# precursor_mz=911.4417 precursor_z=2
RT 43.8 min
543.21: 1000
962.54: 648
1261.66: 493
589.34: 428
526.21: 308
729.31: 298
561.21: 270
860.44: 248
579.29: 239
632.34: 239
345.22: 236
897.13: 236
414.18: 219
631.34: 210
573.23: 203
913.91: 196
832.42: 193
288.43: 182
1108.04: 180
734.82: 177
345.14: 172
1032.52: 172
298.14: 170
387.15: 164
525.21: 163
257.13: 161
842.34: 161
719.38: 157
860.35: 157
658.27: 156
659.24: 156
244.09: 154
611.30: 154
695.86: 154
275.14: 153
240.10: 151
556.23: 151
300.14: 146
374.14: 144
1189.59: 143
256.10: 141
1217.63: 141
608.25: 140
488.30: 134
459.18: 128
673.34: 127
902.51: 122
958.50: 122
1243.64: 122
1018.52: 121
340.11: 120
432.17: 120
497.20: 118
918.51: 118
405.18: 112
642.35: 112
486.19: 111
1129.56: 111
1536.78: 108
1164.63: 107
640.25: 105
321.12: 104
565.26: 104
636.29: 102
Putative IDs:
- SAEGSEPAMPYIMLTPK: 99%
Mods: none; Formula: C80H128N18O26S2; Calculated monoisotopic mass: 1820.8689 Da; Error: -0.0 ppm; Cleavages seen: 9 of 16; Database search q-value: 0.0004; Protein's organism: Chlamydomonas reinhardtii; Order not shown by the fragments: S1-A2, E3-G4, P10-I12, M13-L14, T15-K17
Matched peaks: b6-18 at 543.21 | y8 at 962.54 | y11 at 1261.66 | y5 at 589.34 | b8 at 729.31 | b6 at 561.21 | y3 at 345.22 | y11(2+) at 631.34 | y15(2+) at 832.42 | b4 at 345.14 | b9-18 at 842.34 | int(PYIMLT) at 719.38 | b9 at 860.35 | b7 at 658.27 | y12(2+) at 695.86 | int(PAMPYI) at 673.34 | y11-18 at 1243.64 | b5 at 432.17 | y10 at 1164.63 | b7-18 at 640.25

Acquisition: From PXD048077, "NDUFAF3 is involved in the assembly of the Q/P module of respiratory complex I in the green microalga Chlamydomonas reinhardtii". Species sampled: Chlamydomonas reinhardtii. Recorded for this sample: material: purified mitochondria; extract: immunoprecipitation eluate. Protein digestion was performed with trypsin. The spectra were recorded on Q Exactive.